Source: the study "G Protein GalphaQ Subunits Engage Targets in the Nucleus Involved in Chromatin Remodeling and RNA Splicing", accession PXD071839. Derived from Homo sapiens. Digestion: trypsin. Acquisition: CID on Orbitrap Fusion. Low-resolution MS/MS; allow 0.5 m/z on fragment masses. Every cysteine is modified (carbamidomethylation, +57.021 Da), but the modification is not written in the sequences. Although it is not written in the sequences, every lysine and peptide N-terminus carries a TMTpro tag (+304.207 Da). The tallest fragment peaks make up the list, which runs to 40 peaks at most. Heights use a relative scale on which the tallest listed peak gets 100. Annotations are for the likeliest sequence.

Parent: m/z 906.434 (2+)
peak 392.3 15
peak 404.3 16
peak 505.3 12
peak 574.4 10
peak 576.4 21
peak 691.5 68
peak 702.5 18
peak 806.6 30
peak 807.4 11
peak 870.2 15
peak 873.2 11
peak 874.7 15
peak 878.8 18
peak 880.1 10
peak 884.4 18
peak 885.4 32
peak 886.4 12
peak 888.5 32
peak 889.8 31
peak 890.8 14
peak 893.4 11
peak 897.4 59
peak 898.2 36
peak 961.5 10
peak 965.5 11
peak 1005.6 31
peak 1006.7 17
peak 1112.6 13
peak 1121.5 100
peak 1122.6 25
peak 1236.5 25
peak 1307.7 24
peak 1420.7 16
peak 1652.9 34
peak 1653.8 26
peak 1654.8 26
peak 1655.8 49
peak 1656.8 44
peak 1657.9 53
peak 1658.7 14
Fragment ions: 961.5 y8, 1121.5 y9 +C, 1236.5 y10 +D, 1307.7 y11 +A, 1420.7 y12 +L, 392.3 b1 +S, 505.3 b2 +L, 576.4 b3 +A, 691.5 b4 +D, 965.5 b6 +CN, 1112.6 b7 +F, 897.4 parent-H2O 2+, 1122.6 y9 iso1
Proposed sequence: SLADCNFSYTSSR, probability 99%
Elemental formula: C70[13C]7H119N19[15N]2O27S; Calculated monoisotopic mass: 1810.8481 Da; Cleavages seen: 7 of 12; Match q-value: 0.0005; Source protein: Rapamycin-insensitive companion of mTOR (RICTOR, Q6R327); Position in protein: 1313-1325; Measured neutral mass: 1810.853 Da; Stretches of unproven order: S8-R13